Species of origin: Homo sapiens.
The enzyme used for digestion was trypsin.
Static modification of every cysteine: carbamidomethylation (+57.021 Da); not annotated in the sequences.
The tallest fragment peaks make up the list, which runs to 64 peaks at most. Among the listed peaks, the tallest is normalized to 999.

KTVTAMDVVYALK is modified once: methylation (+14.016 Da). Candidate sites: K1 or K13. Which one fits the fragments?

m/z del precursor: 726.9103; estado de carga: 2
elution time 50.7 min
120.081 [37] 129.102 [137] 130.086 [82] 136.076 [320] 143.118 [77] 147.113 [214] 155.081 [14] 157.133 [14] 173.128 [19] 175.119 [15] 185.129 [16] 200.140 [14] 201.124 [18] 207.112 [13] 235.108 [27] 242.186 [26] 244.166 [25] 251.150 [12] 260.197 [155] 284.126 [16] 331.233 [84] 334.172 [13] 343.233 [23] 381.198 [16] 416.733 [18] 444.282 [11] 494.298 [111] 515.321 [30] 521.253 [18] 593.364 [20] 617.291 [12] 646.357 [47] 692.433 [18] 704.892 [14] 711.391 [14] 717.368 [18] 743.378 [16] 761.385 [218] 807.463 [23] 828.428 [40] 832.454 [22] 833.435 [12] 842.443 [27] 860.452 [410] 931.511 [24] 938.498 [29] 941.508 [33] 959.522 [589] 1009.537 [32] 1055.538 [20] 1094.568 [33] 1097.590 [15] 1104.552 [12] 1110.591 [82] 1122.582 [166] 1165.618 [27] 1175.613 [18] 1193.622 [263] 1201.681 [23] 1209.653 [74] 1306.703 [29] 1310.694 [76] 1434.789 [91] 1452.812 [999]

ion(s): b8 at 860.452, b9 at 959.522 and b11 at 1193.622 | fits: K1 | does not fit: K13. Modification site K1, peptide K[Methyl]TVTAMDVVYALK.

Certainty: high, 90%
Ion assignments:
129.102 y1-18
130.086 y1-17
136.076 imm Y
147.113 y1
157.133 int. AL-28
173.128 int. TV-28
185.129 int. AL
201.124 int. TV
207.112 int. YA-28
235.108 int. YA
242.186 y2-18
244.166 b2
260.197 y2
331.233 y3
343.233 b3
381.198 b7^2+
444.282 b4
494.298 y4
515.321 b5
593.364 y5
646.357 b6
692.433 y6
743.378 b7-18
761.385 b7
807.463 y7
832.454 a8
842.443 b8-18
860.452 b8
938.498 y8
941.508 b9-18
959.522 b9
1009.537 y9
1110.591 y10
1122.582 b10
1175.613 b11-18
1193.622 b11
1209.653 y11
1306.703 b12
1310.694 y12
1452.812 precursor